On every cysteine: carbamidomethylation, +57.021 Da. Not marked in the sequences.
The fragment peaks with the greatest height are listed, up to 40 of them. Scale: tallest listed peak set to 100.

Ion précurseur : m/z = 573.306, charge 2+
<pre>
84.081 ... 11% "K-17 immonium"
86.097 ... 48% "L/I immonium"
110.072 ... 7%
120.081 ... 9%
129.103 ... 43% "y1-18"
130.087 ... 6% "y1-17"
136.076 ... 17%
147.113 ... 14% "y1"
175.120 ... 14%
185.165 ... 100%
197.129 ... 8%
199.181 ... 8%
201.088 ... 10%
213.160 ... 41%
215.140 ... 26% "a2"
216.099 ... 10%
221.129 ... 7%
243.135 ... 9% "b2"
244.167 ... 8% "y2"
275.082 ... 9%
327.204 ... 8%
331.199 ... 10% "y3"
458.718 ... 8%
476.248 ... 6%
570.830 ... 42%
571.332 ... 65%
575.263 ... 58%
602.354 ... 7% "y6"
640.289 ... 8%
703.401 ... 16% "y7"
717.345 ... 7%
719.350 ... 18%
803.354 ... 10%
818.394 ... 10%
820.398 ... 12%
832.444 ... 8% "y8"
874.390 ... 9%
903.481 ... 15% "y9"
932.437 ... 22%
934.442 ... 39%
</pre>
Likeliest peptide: ELAETTGISPK
Estimated probability: 99%
Formula: C49H84N12O19 | Share of listed intensity explained: 28% | Order taken from the database: E1-L2, T6-I8

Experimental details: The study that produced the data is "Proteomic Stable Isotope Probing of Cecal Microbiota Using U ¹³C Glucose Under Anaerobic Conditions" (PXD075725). Sample conditions: organism: mouse cecal microbiota; treatment: 100% U-13C glucose labelling; medium: deoxygenated M9 medium with 0.3 g/L sodium thioglycolate; setting: anaerobic incubation. Digestion of the proteins employed trypsin. MS2 spectra: HCD, acquired on Orbitrap Fusion Lumos.